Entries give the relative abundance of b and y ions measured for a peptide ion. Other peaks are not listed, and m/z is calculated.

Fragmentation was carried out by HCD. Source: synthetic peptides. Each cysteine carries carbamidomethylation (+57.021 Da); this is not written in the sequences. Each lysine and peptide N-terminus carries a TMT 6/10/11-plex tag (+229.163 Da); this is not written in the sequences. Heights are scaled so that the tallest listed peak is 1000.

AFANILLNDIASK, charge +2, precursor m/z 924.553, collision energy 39
301.207   660 = b1+; 376.276   340 = y1+; 448.276   530 = b2+; 463.308   450 = y2+; 519.313   390 = b3+; 534.345   460 = y3+; 633.356   1000 = b4+; 647.429   500 = y4+
746.440   590 = b5+; 762.456   150 = y5+; 859.524   490 = b6+; 876.499   270 = y6+; 972.608   170 = b7+; 989.583   240 = y7+; 1086.651   60 = b8+; 1102.667   210 = y8+
1201.678   230 = b9+; 1215.751   60 = y9+; 1314.762   50 = b10+; 1329.794   50 = y10+; 1385.799   40 = b11+; 1400.831   50 = y11+; 1472.831   10 = b12+; 1547.899   30 = y12+

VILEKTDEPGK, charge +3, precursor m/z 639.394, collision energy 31
329.239   200 = b1+; 376.276   50 = y1+; 433.297   30 = y2+; 442.323   130 = b2+; 521.357   100 = b5++; 530.350   460 = y3+; 555.407   50 = b3+; 571.881   60 = b6++
616.866   150 = y7++; 629.395   1000 = b7++; 659.393   490 = y4+; 681.387   100 = y8++; 684.449   90 = b4+; 693.916   400 = b8++; 737.930   180 = y9++; 742.442   20 = b9++
770.953   20 = b10++; 774.419   50 = y5+; 794.472   330 = y10++; 875.467   60 = y6+; 1232.725   20 = y7+; 1257.782   20 = b7+; 1386.824   30 = b8+

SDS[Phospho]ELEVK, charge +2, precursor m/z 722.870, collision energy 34
317.202   200 = b1+; 376.276   1000 = y1+; 432.229   830 = b2+; 475.344   550 = y2+; 604.387   360 = y3+; 717.471   270 = y4+; 841.354   80 = b5+; 846.513   340 = y5+
970.397   110 = b6+; 1069.465   100 = b7+

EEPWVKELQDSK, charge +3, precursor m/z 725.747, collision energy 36
359.213   475 = b1+; 376.276   153 = y1+; 463.308   1000 = y2+; 488.255   848 = b2+; 578.335   288 = y3+; 585.308   85 = b3+; 614.361   254 = b6++; 653.393   220 = y7++
678.882   475 = b7++; 702.927   136 = y8++; 706.393   305 = y4+; 735.424   203 = b8++; 771.387   220 = b4+; 795.966   68 = y9++; 799.453   153 = b9++; 819.477   288 = y5+
844.493   796 = y10++; 856.967   627 = b10++; 870.456   203 = b5+; 900.483   119 = b11++; 909.014   186 = y11++; 948.520   237 = y6+; 1227.714   17 = b6+; 1305.778   85 = y7+
1356.756   17 = b7+; 1404.846   17 = y8+